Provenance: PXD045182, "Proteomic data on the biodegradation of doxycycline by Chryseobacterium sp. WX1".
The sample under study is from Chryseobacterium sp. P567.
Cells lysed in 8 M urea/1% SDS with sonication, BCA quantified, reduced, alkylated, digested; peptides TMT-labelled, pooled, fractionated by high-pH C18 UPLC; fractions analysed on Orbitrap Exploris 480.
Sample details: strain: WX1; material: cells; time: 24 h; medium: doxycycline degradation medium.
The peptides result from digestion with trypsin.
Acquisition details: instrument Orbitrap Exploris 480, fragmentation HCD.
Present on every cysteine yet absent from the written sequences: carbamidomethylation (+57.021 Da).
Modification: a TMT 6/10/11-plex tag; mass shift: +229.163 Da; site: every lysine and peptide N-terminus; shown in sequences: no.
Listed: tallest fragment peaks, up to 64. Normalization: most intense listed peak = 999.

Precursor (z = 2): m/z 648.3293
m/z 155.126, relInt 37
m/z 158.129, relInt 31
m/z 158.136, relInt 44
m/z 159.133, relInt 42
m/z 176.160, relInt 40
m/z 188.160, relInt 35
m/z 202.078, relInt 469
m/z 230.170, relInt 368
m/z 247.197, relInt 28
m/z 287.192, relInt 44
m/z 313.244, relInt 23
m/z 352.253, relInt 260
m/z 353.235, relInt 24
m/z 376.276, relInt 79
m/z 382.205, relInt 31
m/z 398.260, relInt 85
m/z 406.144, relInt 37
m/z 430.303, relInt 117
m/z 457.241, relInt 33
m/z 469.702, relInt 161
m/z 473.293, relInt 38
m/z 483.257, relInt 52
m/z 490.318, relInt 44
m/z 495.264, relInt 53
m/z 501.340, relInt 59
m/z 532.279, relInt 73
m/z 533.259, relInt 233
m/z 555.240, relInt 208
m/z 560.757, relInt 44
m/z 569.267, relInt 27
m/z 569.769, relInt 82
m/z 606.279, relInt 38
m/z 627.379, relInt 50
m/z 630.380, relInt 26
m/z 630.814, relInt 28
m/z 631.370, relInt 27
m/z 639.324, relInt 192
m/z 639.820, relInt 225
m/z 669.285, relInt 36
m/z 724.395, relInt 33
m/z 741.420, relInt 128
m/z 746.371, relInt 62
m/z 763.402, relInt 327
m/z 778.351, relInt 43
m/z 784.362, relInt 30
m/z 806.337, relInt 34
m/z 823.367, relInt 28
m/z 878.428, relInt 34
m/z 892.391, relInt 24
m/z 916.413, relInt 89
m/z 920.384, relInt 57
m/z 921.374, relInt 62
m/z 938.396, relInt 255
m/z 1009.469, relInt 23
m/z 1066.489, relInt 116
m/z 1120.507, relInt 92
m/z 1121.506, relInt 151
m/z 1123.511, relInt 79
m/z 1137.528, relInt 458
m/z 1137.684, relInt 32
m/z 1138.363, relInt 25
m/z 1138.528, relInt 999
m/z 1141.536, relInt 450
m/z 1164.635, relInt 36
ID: GMDNHNK plus a sodium ion in place of a proton (+21.982 Da), site not determined - moderate, 75%; none of these - very low, 25%
Ion assignments: cleaved tag (230.170) | b1 (287.192) | y1 (376.276) | y2-NH3 (473.293) | y2 (490.318) | b3 (555.240) | y3 (627.379) | p-H2O 2+ (639.324) | p-NH3 2+ (639.820) | b4 (669.285) | y4-NH3 (724.395) | y4 (741.420) | a5 (778.351) | b5 (806.337) | y5 (878.428) | a6 (892.391) | b6 (920.384) | y6 (1009.469)